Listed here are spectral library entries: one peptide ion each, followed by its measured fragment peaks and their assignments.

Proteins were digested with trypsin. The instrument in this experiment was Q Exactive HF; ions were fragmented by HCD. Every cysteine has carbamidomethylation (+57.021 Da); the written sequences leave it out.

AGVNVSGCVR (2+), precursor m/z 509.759
101.071[2] (a2)
110.071[12]
112.087[2] (immonium R-NH3)
129.066[2] (b2)
129.102[8]
130.087[2]
136.075[8]
147.113[2]
158.092[3] (y1-NH3)
175.119[14] (y1)
183.112[2]
186.123[3]
206.092[2]
214.118[4]
228.134[2] (b3)
255.144[1]
271.139[2] (internal GVN)
272.069[2]
272.171[2]
297.155[2]
321.155[8]
338.181[100]
342.176[2] (b4)
343.173[1]
396.223[2]
418.238[1]
431.205[1]
444.258[3]
445.261[8]
491.239[5] (y4)
493.202[3]
548.279[1]
578.270[17] (y5)
628.343[2]
629.344[2]
632.339[1]
633.340[1]
677.339[5] (y6)
774.356[2] (y7-NH3)
791.382[7] (y7)
Chance of being right: 0.99